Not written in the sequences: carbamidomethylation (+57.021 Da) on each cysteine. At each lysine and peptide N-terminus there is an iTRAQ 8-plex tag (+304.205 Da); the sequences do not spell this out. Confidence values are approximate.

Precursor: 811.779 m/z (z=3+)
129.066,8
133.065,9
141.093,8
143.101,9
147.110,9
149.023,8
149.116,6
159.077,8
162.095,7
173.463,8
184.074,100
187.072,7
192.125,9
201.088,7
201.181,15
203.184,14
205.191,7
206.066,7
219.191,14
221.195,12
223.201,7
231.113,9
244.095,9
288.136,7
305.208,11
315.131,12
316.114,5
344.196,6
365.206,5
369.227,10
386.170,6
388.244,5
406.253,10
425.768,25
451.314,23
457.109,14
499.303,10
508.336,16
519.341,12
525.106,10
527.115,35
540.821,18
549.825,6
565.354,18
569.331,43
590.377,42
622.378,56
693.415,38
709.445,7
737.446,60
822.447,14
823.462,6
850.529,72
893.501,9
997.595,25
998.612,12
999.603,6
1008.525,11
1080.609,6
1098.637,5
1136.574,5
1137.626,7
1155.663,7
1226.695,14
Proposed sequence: TLAFLFTGAAGADAEAGGGK
Confidence: 99%
Also possible: -
PTMs: only the fixed ones | Molecular formula: C95[13C]14H173N27[15N]2O33 | Calculated monoisotopic mass: 2432.3161 Da | Intensity explained: 47% | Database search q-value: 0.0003 | Precursor neutral mass: 2432.315 Da | Order not shown by the fragments: G11-A12, A14-E15
Identified fragments:
mz,ion
129.066,int GA
159.077,int TG
187.072,int AD
201.088,int AE
305.208,whole tag
316.114,int DAE
406.253,b1
451.314,y1
508.336,y2
519.341,b2
565.354,y3
590.377,b3
622.378,y4
693.415,y5
709.445,a4
737.446,b4
850.529,b5
893.501,y7
997.595,b6
1008.525,y8
1098.637,b7
1136.574,y10
1155.663,b8
1226.695,b9

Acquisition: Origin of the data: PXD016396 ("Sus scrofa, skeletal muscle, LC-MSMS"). The sample material stems from Sus scrofa domesticus. Experimental condition: run type: fraction series; strain: Duroc x Landrace x Large White crossbred; material: longissimus dorsi skeletal muscle; multiplexed diets: control (1.31% lysine), lysine deficiency (0.83% lysine), lysine rescue, pooled reference; fraction: 8. The peptides come from proteins digested with trypsin. Instrument: Orbitrap Fusion (fragmentation by HCD).